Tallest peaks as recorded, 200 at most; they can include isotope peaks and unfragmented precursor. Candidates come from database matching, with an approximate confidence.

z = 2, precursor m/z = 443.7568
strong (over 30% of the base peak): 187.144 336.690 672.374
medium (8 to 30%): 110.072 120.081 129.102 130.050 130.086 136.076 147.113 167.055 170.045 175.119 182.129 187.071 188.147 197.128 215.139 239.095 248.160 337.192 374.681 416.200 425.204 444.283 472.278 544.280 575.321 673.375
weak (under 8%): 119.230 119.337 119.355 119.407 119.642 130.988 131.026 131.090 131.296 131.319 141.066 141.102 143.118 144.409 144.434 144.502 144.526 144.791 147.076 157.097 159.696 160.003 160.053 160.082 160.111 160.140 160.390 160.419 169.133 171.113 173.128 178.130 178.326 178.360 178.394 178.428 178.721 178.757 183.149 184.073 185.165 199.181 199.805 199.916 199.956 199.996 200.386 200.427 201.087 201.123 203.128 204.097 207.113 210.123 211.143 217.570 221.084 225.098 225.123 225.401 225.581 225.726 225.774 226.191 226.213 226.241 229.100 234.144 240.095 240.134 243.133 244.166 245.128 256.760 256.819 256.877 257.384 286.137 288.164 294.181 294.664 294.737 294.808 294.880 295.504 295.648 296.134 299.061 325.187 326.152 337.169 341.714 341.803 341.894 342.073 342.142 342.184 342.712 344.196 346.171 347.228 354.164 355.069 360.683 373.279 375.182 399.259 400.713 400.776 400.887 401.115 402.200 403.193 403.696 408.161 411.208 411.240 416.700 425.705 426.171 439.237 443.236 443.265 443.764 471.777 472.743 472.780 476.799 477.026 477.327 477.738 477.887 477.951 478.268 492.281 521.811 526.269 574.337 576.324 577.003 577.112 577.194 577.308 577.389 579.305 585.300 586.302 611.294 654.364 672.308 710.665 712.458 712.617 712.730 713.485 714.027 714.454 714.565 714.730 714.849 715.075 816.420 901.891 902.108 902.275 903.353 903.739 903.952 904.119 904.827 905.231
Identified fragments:
y1 +K	147.113
y2 +S	234.144
y3 +I	347.228
y4 +M	478.268
y5 +P	575.321
y5^2	288.164
y6 +P	672.374
y6^2	336.690
b2 +TL	215.139
y1-18	129.102
y1-17	130.086
y6-18	654.364
b2-18	197.128
b3-18	294.181
a2	187.144
int. PPM	326.152
int. PMI	342.184
int. LPPM	439.237
int. PPMIS	526.269
a2 13C	188.147
y6^2 13C	337.192
y5 13C	576.324
y6 13C	673.375
Possible peptides:
* TLPPMISK, near certain, 99%
Molecular formula: C40H71N9O11S; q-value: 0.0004; Precursor neutral mass: 885.499 Da

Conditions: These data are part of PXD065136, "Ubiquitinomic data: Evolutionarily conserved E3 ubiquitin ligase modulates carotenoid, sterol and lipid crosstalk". The analysed material came from Phaffia rhodozyma. Sample conditions: strain: CBS 6938; material: cells; time: 12 h culture; extract: K-ε-GG ubiquitin remnant peptide enrichment. Digestion of the proteins employed trypsin. The mass spectrometer used was Q Exactive HF-X, with HCD as the fragmentation method.